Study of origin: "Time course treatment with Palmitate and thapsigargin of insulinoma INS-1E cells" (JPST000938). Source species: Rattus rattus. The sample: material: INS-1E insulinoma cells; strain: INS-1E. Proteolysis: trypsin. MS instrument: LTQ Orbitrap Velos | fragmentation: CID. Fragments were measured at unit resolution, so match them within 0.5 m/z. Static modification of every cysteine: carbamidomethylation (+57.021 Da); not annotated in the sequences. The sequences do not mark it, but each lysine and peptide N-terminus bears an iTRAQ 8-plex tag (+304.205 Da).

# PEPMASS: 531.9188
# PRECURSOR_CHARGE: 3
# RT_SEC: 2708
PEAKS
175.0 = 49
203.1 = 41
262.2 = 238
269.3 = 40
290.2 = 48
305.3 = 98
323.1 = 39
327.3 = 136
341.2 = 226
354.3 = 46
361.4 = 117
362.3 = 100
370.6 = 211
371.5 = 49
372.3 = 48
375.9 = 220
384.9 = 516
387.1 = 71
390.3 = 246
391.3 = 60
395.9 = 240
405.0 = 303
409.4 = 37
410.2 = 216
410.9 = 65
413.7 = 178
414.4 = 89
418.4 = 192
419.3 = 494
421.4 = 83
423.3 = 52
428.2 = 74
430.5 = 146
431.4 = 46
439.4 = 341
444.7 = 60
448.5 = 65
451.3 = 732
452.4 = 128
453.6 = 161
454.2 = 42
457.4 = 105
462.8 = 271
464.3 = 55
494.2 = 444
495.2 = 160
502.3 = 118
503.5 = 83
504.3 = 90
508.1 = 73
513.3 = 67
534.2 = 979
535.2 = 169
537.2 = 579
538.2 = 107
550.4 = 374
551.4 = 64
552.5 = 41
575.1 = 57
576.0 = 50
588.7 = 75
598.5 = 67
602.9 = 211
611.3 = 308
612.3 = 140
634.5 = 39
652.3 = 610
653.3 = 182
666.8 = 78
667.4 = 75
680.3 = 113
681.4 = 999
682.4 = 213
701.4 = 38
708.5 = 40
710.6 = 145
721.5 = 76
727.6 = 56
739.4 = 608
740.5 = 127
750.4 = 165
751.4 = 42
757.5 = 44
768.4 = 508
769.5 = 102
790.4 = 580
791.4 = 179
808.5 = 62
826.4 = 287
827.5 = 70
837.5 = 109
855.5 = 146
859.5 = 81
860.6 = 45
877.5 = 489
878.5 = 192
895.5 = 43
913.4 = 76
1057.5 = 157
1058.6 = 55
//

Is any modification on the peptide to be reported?
No modifications to list.

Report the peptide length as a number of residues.
12 residues.

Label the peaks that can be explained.
y2 = 262.2, y4++ = 269.3, b5++ = 384.9, y3 = 390.3, y7++ = 413.7, b2 = 419.3, y8++ = 457.4, b7-H2O++ = 462.8, b3 = 534.2, b3 M+1 = 535.2, y4 = 537.2, y4 M+1 = 538.2, b9++ = 602.9, y5 = 652.3, y5 M+1 = 653.3, b10++ = 666.8, b4 = 681.4, b4 M+1 = 682.4, b11-H2O++ = 701.4, b11++ = 710.6, y6 = 739.4, b5-H2O = 750.4, b5-H2O M+1 = 751.4, b5 = 768.4, b5 M+1 = 769.5, y7 = 826.4, y7 M+1 = 827.5, b6 = 855.5, y8-H2O = 895.5, y8 = 913.4, b8 = 1057.5, b8 M+1 = 1058.6

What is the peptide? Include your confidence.
GGDFSSSDFQSR (prob. 99%)

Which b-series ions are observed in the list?
b2, b3, b4, b5, b6, b8, b9, b10 and b11.

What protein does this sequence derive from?
RNA binding motif protein 6 (Rbm6, A0A8I6A326, Rattus norvegicus), residues 98 to 109.

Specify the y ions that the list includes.
y2, y3, y4, y5, y6, y7 and y8.

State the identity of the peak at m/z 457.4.
That's y8++ at m/z 457.4, in other words the last 8 residues (SSSDFQSR), charge 2+.